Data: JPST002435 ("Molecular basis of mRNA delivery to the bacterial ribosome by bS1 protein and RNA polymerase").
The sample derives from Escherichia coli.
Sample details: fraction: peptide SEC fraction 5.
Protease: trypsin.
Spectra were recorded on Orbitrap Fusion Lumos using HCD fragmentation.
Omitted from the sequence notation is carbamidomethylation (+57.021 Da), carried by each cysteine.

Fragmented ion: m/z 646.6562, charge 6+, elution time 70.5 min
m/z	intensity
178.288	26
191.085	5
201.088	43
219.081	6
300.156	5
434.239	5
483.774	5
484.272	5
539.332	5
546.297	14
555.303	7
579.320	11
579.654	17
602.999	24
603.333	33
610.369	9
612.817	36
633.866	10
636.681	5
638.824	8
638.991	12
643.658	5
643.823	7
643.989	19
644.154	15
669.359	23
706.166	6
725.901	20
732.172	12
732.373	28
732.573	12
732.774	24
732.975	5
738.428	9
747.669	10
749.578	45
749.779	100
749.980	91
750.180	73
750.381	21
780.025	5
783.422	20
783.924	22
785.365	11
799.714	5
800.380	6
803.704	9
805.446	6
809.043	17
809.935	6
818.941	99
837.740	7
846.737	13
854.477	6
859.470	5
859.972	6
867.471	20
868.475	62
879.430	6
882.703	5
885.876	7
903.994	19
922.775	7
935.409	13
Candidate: MSMGHEVVGHWFNEEVKENLALLDE[Methyl]VEQAAHALK 0.35
Observed mass: 3873.894 Da
Assigned peaks:
612.82 y11++
669.36 y12++
725.90 y13++
867.47 y8
643.99 precursor-NH3^6 M+1
809.04 b21+++
644.15 precursor-NH3^6 M+2
546.30 y10-H2O++
935.41 b16++
846.74 b22+++
785.37 b20+++
747.67 b19+++
738.43 y7
610.37 y6
922.78 b24+++
643.82 precursor-NH3^6
555.30 y10++
885.88 b15++
219.08 b2
191.09 a2
484.27 y13+++
539.33 y5
434.24 y8++
483.77 y9++
643.66 precursor-H2O^6